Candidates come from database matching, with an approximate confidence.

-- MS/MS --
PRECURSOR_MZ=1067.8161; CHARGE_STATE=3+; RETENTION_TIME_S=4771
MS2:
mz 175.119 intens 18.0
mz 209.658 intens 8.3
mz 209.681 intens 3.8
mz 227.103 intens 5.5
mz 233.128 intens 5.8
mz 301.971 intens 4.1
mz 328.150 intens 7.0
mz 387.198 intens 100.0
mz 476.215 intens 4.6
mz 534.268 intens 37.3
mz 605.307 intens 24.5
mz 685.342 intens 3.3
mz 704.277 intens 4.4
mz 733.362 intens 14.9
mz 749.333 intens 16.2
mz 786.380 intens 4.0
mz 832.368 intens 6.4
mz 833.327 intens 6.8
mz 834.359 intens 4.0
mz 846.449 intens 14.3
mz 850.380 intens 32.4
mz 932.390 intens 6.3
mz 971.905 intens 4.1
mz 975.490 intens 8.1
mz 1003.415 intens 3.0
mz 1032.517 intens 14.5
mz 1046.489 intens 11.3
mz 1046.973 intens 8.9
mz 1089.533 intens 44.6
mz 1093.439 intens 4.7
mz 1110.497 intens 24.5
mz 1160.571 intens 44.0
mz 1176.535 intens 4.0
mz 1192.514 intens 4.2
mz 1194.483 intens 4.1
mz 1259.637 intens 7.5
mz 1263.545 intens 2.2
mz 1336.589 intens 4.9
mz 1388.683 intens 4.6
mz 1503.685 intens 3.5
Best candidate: KM(+15.99)EAC(+57.02)ITPYPETSSSDEVAGGELQAFPDR, firm
Mods: oxidation on M2 and carbamidomethylation on C5 | Elemental formula: C135H209N35O51S2 | Precursor mass error: -0.4 ppm | Matched intensity: 86% | Cleavages seen: 17 of 28 | Source protein: Probable methyltransferase PMT2 (At1g26850, B9DFI7) | Protein's organism: Arabidopsis thaliana | Precursor neutral mass: 3200.426 Da
Ion assignments:
m/z 175.119: y1
m/z 227.103: internal PE
m/z 328.150: internal PET
m/z 387.198: y3
m/z 476.215: b4
m/z 534.268: y4
m/z 605.307: y5
m/z 733.362: y6
m/z 749.333: b6
m/z 786.380: b7-CH4SO
m/z 832.368: b7-H2O
m/z 846.449: y7
m/z 850.380: b7
m/z 971.905: b17 2+
m/z 975.490: y8
m/z 1032.517: y9
m/z 1046.489: prec-CH4SO 3+
m/z 1089.533: y10
m/z 1110.497: b9
m/z 1160.571: y11
m/z 1176.535: y22 2+
m/z 1259.637: y12
m/z 1336.589: b11
m/z 1388.683: y13

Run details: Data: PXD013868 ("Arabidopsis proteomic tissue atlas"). Organism: Arabidopsis thaliana. The sample: strain: Columbia-0; genotype: wild type. enzyme=trypsin. Mass spectrometer Q Exactive HF, fragmentation HCD.